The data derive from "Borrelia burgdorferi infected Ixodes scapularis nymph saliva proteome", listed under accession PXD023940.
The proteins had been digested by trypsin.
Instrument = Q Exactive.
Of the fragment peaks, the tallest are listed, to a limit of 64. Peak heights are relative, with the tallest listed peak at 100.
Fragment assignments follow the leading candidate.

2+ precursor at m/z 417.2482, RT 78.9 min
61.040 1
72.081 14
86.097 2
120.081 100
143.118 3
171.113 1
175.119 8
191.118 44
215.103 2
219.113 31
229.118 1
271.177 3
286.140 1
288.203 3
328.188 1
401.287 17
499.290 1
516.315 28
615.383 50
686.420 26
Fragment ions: 175.119 (y1 +R); 288.203 (y2 +L); 401.287 (y3 +L); 516.315 (y4 +D); 615.383 (y5 +V); 686.420 (y6 +A); 219.113 (b2 +FA); 271.177 (y2-NH3); 499.290 (y4-NH3); 191.118 (a2); 143.118 (int(AV-CO)); 171.113 (int(AV)); 215.103 (int(VD)); 229.118 (int(DL)); 286.140 (int(AVD)); 328.188 (int(VDL)); 72.081 (immonium V); 86.097 (immonium L/I); 120.081 (immonium F)
Proposed sequence: FAVDLLR
How sure: 0.99
Formula: C39H64N10O10
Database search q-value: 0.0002
Neutral mass: 832.482 Da
Residues the ladder does not order: none